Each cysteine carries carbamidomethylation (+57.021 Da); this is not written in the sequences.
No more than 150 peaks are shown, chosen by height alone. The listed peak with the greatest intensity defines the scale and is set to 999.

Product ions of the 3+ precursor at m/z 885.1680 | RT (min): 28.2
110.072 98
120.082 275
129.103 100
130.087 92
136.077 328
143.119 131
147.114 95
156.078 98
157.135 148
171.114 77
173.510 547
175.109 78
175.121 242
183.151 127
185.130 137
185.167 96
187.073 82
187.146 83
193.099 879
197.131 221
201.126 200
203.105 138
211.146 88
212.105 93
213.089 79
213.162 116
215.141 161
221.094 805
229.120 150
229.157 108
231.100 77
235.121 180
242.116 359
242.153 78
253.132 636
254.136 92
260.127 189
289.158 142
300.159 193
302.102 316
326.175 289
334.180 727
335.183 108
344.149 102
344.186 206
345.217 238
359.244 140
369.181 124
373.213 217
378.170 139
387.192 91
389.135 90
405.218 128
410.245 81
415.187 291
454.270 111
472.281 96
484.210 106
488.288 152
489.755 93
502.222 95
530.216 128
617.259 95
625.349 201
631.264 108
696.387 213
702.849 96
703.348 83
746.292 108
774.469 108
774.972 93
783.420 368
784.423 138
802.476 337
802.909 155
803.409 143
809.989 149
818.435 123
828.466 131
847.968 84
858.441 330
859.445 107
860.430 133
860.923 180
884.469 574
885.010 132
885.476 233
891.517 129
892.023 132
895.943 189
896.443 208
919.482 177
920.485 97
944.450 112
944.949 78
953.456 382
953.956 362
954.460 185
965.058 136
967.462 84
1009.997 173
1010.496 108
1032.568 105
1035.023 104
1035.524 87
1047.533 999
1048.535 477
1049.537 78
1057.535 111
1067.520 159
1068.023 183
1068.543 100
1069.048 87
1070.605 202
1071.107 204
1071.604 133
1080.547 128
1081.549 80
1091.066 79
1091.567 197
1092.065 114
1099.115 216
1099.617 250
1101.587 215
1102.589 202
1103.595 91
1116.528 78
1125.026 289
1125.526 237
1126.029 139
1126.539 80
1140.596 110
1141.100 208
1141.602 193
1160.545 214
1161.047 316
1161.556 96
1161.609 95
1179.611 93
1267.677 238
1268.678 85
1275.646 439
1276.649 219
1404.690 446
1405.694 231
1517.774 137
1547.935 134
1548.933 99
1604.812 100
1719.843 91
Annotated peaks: 147.11 is y1 | 802.48 is y8 | 1547.94 is y15 | 774.47 is y15++ | 809.99 is y16++ | 891.52 is y17++ | 965.06 is y18++ | 1070.61 is y20++ | 1099.12 is y21++ | 215.14 is b2 | 344.19 is b3 | 129.10 is y1-H2O | 130.09 is y1-NH3 | 197.13 is b2-H2O | 326.18 is b3-H2O | 187.15 is a2 | 110.07 is immonium H | 120.08 is immonium F | 136.08 is immonium Y | 774.97 is y15++ iso1 | 892.02 is y17++ iso1 | 1071.11 is y20++ iso1 | 1071.60 is y20++ iso2 | 1099.62 is y21++ iso1 | 1548.93 is y15 iso1
Candidate: LTELGPNFYAPVILSHVPSTAIVSK
P(correct): 0.90
Modified residues: none
Calculated mass: 2652.4527 Da
Precursor mass error: +11.1 ppm
Matched intensity: 15%
Cleavages seen: 10 of 24
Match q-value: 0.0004
Species: Saccharomyces cerevisiae
Neutral mass: 2652.482 Da

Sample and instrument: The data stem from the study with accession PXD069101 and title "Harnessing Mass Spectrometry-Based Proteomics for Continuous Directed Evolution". The sample material stems from Saccharomyces cerevisiae. Yeast OrthoRep populations carrying the Arabidopsis methionine synthases AtMS1 or AtMS2 were continuously evolved under rising selenomethionine in methionine-free medium. Label-free untargeted proteomics compared evolved with unevolved (starter) populations of each enzyme to assess target enzyme abundance and host methionine metabolic adaptation. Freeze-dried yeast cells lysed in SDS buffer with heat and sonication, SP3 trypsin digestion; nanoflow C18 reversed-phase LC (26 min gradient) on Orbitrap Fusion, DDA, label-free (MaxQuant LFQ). Sample details: method: nano C18 LC, Orbitrap Fusion DDA, label-free. The digestion used trypsin. Fragmentation by HCD.